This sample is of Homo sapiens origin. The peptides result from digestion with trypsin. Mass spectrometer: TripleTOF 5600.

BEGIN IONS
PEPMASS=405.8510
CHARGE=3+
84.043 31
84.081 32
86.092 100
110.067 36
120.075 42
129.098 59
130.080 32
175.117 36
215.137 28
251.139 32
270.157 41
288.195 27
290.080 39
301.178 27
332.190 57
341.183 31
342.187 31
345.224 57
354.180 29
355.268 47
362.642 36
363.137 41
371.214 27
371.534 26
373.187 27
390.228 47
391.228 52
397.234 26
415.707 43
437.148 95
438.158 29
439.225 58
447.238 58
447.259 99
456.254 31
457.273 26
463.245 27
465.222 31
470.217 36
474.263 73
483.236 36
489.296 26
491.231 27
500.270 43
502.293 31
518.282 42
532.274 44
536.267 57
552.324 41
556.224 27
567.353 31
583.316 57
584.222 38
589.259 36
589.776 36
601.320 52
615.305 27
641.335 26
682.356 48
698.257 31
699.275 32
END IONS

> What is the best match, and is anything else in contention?
* C(+57.02)EFFNAGGSVK: confident

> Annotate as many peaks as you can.
imm E-H2O at 84.04 | imm K-NH3 at 84.08 | y_6-NH3++ at 251.14 | b_2+ at 290.08 | y_4+ at 390.23 | b_3+ at 437.15 | y_5+ at 447.26 | a_4+ at 556.22 | b_4+ at 584.22 | y_7-NH3+ at 615.31 | b_5+ at 698.26

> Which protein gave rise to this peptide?
Cystathionine beta-synthase (CBS, P35520), residues 109 to 119.

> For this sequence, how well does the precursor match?
m/z (calc) = 405.8536; error = -6.4 ppm.

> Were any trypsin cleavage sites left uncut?
There are none.

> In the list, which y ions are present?
y4 and y5.